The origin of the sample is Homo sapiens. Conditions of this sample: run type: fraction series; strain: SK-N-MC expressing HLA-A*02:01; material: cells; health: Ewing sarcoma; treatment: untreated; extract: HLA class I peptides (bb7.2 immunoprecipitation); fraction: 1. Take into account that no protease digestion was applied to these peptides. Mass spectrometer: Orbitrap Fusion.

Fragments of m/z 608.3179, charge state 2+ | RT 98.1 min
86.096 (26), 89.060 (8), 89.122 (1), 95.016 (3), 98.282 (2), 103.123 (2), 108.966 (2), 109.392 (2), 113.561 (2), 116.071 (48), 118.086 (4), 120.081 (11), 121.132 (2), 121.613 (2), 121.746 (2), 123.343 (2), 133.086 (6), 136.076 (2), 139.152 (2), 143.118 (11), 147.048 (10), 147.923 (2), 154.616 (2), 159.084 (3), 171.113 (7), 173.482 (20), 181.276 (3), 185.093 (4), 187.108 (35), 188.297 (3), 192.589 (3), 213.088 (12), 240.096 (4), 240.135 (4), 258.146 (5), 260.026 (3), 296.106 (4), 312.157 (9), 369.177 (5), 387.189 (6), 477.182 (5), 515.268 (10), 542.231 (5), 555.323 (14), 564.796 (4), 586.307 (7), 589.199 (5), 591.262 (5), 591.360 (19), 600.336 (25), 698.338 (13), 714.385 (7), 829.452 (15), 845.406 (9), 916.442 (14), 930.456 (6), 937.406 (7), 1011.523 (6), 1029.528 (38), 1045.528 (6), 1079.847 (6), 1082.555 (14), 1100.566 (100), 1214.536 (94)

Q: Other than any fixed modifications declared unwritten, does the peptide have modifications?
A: No modifications to list.

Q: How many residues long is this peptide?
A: 12 residues long.

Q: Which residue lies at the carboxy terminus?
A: Proline, symbol P.

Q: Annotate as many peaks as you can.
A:
y1+: 116.071
y2+: 187.108
y8+: 829.452
y10+: 1045.528
b2+: 171.113
b3+: 258.146
b4+: 387.189
b7+: 698.338
b8+: 845.406
b9+: 916.442
b10+: 1029.528
b11+: 1100.566
y7-H2O+: 714.385
b3-H2O+: 240.135
b4-H2O+: 369.177
b10-H2O+: 1011.523
b11-H2O+: 1082.555
a2+: 143.118
internal PD-CO: 185.093
internal PD: 213.088
internal PDV: 312.157
imm(L/I): 86.096
imm(F): 120.081

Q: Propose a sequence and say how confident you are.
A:
- GLSEPDVFAIAP - firm, 99%

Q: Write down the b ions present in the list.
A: b2, b3, b4, b7, b8, b9, b10 and b11.

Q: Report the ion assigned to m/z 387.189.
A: It is b4+ at m/z 387.189: the first 4 residues (GLSE), charge 1+.

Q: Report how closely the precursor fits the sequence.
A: By calculation the m/z is 608.3164, which means an error of +2.4 ppm.